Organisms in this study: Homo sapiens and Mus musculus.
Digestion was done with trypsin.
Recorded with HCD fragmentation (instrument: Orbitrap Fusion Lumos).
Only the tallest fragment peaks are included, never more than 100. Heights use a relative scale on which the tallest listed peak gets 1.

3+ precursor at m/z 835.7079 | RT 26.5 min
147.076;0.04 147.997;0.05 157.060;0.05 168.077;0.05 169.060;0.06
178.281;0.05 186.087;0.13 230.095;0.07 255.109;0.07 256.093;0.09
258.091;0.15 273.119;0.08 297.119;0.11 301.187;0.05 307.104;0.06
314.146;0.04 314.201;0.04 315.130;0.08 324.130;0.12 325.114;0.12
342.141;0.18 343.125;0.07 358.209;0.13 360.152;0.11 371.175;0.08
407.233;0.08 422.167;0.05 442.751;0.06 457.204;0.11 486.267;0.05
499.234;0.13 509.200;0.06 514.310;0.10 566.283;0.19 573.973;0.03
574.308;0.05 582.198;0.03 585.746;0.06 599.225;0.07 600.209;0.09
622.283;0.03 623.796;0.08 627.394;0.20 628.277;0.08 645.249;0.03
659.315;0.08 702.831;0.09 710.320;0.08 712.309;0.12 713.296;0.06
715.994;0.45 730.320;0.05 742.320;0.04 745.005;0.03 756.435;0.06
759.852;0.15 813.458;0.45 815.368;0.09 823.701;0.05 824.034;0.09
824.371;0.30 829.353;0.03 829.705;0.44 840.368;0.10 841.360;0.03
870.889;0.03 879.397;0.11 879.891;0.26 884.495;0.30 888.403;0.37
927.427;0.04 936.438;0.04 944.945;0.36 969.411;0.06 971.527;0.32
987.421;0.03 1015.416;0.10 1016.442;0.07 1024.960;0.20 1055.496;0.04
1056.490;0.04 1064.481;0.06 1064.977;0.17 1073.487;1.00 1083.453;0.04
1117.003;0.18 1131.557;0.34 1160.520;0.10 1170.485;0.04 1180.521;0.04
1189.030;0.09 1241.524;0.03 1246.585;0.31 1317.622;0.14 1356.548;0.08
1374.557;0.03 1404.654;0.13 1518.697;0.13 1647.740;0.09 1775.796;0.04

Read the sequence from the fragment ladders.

The 3+ precursor at m/z 835.7079 corresponds to a neutral mass of 2504.102 Da.

y series (read from the C-terminus; start 19.018, water plus a proton):
y ion 301.187: +282.169 = a stretch that the mass alone does not identify
y ion 358.209: +57.022 = G
y ion 514.310: +156.101 = R
y ion 627.394: +113.084 = L/I
y ion 756.435: +129.041 = E
y ion 813.458: +57.023 = G
y ion 884.495: +71.037 = A
y ion 971.527: +87.032 = S
y ion 1131.557: +160.030 = C(+57.02)
y ion 1246.585: +115.028 = D
y ion 1317.622: +71.037 = A
y ion 1404.654: +87.032 = S
y ion 1518.697: +114.043 = N
y ion 1647.740: +129.043 = E
y ion 1775.796: +128.056 = Q
What remains between the final y ion and the whole peptide (MH+)? 729.31 = a stretch that the mass alone does not identify

b-ion series, N-terminus onward, starting at 1.007 (a proton):
b2 186.087: +185.080 = possibly A + N, or G + Q (order not shown)
b3 273.119: +87.032 = S
b4 360.152: +87.033 = S
b5 457.204: +97.052 = P
b7 730.320: +273.116 = possibly C(+57.02) + L/I, or S + W (order not shown)
b9 987.421: +257.101 = possibly A + W, or C(+57.02) + P, or E + Q (order not shown)
b ion 1374.557: +387.136 = a stretch that the mass alone does not identify

Combined: <gap 185.080>SSP<gap 273.116>QENSADC(cam)SAGELRG<gap 282.169>. These steps give only the mass of each gap. Mass does not tell L from I, so L stands for either.

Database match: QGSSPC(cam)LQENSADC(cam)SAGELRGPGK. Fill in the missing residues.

QG weighs 185.080, for the gap of 185.080.
C(cam)L weighs 273.115, for the gap of 273.116.
PGK weighs 282.169, for the gap of 282.169.
The peptide's calculated mass is 2504.102 Da.

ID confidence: 0.99
Peak labels: [(301.187, "y3"), (358.209, "y4"), (514.310, "y5"), (627.394, "y6"), (314.201, "y6++"), (756.435, "y7"), (813.458, "y8"), (407.233, "y8++"), (884.495, "y9"), (442.751, "y9++"), (971.527, "y10"), (486.267, "y10++"), (1131.557, "y11"), (566.283, "y11++"), (1246.585, "y12"), (623.796, "y12++"), (1317.622, "y13"), (659.315, "y13++"), (1404.654, "y14"), (702.831, "y14++"), (1518.697, "y15"), (759.852, "y15++"), (1647.740, "y16"), (824.371, "y16++"), (1775.796, "y17"), (888.403, "y17++"), (944.945, "y18++"), (1024.960, "y19++"), (1073.487, "y20++"), (1117.003, "y21++"), (745.005, "y21+++"), (1160.520, "y22++"), (1189.030, "y23++"), (186.087, "b2"), (273.119, "b3"), (360.152, "b4"), (457.204, "b5"), (730.320, "b7"), (987.421, "b9"), (1374.557, "b13"), (815.368, "y16-H2O++"), (879.397, "y17-H2O++"), (879.891, "y17-NH3++"), (936.438, "y18-NH3++"), (1016.442, "y19-NH3++"), (1064.481, "y20-H2O++"), (1064.977, "y20-NH3++"), (1180.521, "y23-NH3++"), (168.077, "b2-H2O"), (169.060, "b2-NH3"), (255.109, "b3-H2O"), (256.093, "b3-NH3"), (342.141, "b4-H2O"), (343.125, "b4-NH3"), (599.225, "b6-H2O"), (600.209, "b6-NH3"), (712.309, "b7-H2O"), (713.296, "b7-NH3"), (840.368, "b8-H2O"), (969.411, "b9-H2O"), (1083.453, "b10-H2O"), (1170.485, "b11-H2O"), (1241.524, "b12-H2O"), (1356.548, "b13-H2O"), (829.705, "precursor-H2O+++"), (230.095, "internal-PC(cam)-CO"), (258.091, "internal-PC(cam)"), (371.175, "internal-PC(cam)L"), (499.234, "internal-PC(cam)LQ"), (628.277, "internal-PC(cam)LQE"), (742.320, "internal-PC(cam)LQEN")]